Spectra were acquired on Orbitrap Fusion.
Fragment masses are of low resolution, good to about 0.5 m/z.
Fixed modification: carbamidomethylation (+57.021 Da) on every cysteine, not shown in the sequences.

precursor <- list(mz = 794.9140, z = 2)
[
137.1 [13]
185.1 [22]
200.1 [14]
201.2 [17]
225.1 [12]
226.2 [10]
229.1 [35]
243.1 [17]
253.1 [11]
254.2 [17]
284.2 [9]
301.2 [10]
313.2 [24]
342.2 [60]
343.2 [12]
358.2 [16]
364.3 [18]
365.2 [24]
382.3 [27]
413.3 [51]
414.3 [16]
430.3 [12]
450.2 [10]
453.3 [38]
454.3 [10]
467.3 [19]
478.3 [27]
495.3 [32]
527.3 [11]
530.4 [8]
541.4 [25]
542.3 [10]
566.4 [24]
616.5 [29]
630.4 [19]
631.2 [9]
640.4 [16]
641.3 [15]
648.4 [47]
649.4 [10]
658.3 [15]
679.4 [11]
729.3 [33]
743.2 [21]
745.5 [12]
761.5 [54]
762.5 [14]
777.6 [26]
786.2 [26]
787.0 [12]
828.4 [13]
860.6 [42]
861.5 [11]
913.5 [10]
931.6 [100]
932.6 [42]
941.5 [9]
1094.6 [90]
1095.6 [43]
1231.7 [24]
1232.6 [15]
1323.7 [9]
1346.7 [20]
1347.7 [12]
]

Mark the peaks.
185.1 -> y1 +R(+10.01), 284.2 -> y2 +V, 478.3 -> y4 +GH, 648.4 -> y6 +GL, 761.5 -> y7 +L, 860.6 -> y8 +V, 931.6 -> y9 +A, 1094.6 -> y10 +Y, 1231.7 -> y11 +H, 616.5 -> y11^2+, 1346.7 -> y12 +D, 243.1 -> b2 +NQ, 358.2 -> b3 +D, 495.3 -> b4 +H, 658.3 -> b5 +Y, 729.3 -> b6 +A, 828.4 -> b7 +V, 941.5 -> b8 +L, 225.1 -> b2-H2O, 467.3 -> a4, 630.4 -> y6-H2O or a5, 649.4 -> y6 isotope, 762.5 -> y7 isotope, 861.5 -> y8 isotope, 932.6 -> y9 isotope, 1095.6 -> y10 isotope, 1232.6 -> y11 isotope, 1347.7 -> y12 isotope

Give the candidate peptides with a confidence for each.
NQDHYAVLGLGHVR(+10.01)
Match probability: 99%

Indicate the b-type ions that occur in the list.
b2, b3, b4, b5, b6, b7 and b8.

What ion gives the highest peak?
Identity of m/z 931.6: y9 - the last 9 residues (AVLGLGHVR), charge 1+.

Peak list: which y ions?
y1, y2, y4, y6, y7, y8, y9, y10, y11 and y12.